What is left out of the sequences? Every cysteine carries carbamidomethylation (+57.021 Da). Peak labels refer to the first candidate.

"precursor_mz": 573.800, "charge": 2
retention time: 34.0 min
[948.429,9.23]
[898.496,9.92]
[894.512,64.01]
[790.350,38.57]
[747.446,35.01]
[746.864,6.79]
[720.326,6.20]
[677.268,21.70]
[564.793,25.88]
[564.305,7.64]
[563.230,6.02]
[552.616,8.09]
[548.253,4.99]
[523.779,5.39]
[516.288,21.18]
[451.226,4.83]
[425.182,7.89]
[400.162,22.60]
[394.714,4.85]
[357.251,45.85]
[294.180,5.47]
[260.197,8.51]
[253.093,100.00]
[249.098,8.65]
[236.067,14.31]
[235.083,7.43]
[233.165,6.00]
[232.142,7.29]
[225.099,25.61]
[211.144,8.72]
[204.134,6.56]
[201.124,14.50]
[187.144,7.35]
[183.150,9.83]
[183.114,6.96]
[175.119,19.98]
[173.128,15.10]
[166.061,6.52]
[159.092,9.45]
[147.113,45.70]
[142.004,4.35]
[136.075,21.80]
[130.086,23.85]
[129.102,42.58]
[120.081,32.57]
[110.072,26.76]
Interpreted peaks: 147.11 (y1); 260.20 (y2); 357.25 (y3); 747.45 (y6); 894.51 (y7); 516.29 (y8++); 253.09 (b2); 400.16 (b3); 563.23 (b4); 677.27 (b5); 790.35 (b6); 129.10 (y1-H2O); 130.09 (y1-NH3); 235.08 (b2-H2O); 225.10 (a2); 564.79 (precursor-H2O++); 183.15 (int. LP-CO); 211.14 (int. LP); 425.18 (int. FYN); 110.07 (imm H); 120.08 (imm F); 136.08 (imm Y)
Proposed peptides:
* DHFYNLPIK | firm
Monoisotopic mass: 1145.5869 Da | Cleavages seen: 8 of 8 | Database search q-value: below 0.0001

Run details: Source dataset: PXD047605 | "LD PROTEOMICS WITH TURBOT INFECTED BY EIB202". Species: Scophthalmus maximus. Recorded for this sample: material: liver lipid droplets; time: 48 hours post-injection; treatment: PBS injection (control). Digested with trypsin. Fragment spectra were generated by HCD and measured on Q Exactive HF.